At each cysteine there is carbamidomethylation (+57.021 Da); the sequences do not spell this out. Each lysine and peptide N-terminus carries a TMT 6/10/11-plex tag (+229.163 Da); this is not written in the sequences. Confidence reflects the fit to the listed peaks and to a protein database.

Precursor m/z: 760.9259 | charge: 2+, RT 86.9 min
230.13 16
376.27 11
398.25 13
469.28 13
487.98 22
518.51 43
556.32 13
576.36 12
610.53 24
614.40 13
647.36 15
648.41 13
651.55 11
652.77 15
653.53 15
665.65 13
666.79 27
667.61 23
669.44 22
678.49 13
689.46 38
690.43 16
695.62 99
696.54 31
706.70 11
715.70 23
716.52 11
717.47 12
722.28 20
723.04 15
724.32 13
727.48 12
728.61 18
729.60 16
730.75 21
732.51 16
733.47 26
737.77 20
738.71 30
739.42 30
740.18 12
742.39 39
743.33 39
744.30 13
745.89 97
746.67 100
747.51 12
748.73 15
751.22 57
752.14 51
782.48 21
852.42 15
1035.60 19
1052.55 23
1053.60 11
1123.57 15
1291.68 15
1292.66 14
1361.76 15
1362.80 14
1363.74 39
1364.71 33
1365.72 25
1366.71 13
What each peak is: 739.42 (y6), 852.42 (y7 +L), 1052.55 (y9 +SL), 1123.57 (y10 +A), 398.25 (b2 +PA), 469.28 (b3 +A), 556.32 (b4 +S), 669.44 (b5 +L), 782.48 (b6 +L), 722.28 (y6-NH3), 1035.60 (y9-NH3), 651.55 (b5-H2O), 1053.60 (y9 iso1)
Top candidate: PAASLLFSCLGR
Probability correct: 70%

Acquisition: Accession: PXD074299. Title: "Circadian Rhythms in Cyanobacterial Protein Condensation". This sample is of Synechococcus elongatus PCC 7942 = FACHB-805 origin. Experimental condition: strain: PCC 7942; time: dusk; extract: insoluble pellet fraction. The protein sample was treated with trypsin for digestion. Fragmentation was carried out by CID, with Orbitrap Fusion Lumos as the instrument. Fragments were measured at unit resolution, so match them within 0.5 m/z.